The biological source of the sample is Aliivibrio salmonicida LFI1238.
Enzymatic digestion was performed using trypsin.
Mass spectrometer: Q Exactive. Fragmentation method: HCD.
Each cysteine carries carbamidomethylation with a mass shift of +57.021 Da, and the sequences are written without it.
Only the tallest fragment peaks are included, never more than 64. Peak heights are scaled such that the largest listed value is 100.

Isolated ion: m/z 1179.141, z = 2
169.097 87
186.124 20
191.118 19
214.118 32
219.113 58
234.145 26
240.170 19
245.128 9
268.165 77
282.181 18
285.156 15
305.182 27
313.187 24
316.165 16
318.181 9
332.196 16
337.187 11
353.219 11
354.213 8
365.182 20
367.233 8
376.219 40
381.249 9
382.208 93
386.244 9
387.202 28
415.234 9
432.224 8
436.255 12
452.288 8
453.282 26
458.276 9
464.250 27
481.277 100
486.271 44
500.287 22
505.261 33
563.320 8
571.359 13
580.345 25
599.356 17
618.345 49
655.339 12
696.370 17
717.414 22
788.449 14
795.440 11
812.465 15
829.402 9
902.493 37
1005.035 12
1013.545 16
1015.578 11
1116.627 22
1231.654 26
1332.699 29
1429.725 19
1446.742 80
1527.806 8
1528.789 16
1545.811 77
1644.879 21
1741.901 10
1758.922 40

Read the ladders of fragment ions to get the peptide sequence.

Precursor: m/z 1179.141; charge: 2+; neutral mass: 2356.267 Da.

The y series goes from the C-terminus, and its starting value is water plus a proton (19.018):
y2 234.145: +215.127 = a gap that may be K + S (this step gives no order)
y3 305.182: +71.037 = A
y4 376.219: +71.037 = A
y5 505.261: +129.042 = E
y6 618.345: +113.084 = L/I
y7 717.414: +99.069 = V
y8 788.449: +71.035 = A
y9 902.493: +114.044 = N
y10 1015.578: +113.085 = L/I
y11 1116.627: +101.049 = T
y12 1231.654: +115.027 = D
y13 1332.699: +101.045 = T
y14 1446.742: +114.043 = N
y15 1545.811: +99.069 = V
y16 1644.879: +99.068 = V
y17 1758.922: +114.043 = N
Last y -> MH+ (whole peptide): 598.35 = a stretch that the mass alone does not identify

b series, read from the N-terminus, starting from a proton (1.007):
b2 219.113: +218.106 = a gap that may be A + F (this step gives no order)
b3 332.196: +113.083 = L/I
b5 500.287: +168.091 = a gap that may be A + P (this step gives no order)
b6 599.356: +99.069 = V
b8 812.465: +213.109 = a gap that may be G + R, or N + V (this step gives no order)

Putting the steps together: (218.106 Da)L(168.091 Da)VNVVNTDTLNAVLEAA(215.127 Da). This is not a full sequence. Leu and Ile weigh the same, so both are written L.

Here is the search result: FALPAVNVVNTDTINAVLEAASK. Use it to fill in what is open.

218.106 Da is FA, whose residues add up to 218.106.
168.091 Da is PA, whose residues add up to 168.090.
215.127 Da is SK, whose residues add up to 215.127.
Calculated mass 2356.264 Da; observed 2356.267 Da.

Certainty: confident, 99%
Annotated peaks:
169.10: internal PA
186.12: internal VN-28
191.12: a2
214.12: internal VN
219.11: b2
234.15: y2
268.17: internal PAV
282.18: internal ALP
285.16: internal AVN
305.18: y3
313.19: internal VNV
332.20: b3
353.22: internal ALPA
376.22: y4
381.25: internal LPAV
382.21: internal PAVN
481.28: internal PAVNV
500.29: b5
505.26: y5
571.36: a6
580.35: internal PAVNVV
599.36: b6
618.35: y6
696.37: b7-17
717.41: y7
788.45: y8
795.44: b8-17
812.47: b8
902.49: y9
1005.04: y20-17^2+
1013.55: y20^2+
1015.58: y10
1116.63: y11
1231.65: y12
1332.70: y13
1429.73: y14-17
1446.74: y14
1527.81: y15-18
1528.79: y15-17
1545.81: y15
1644.88: y16
1741.90: y17-17
1758.92: y17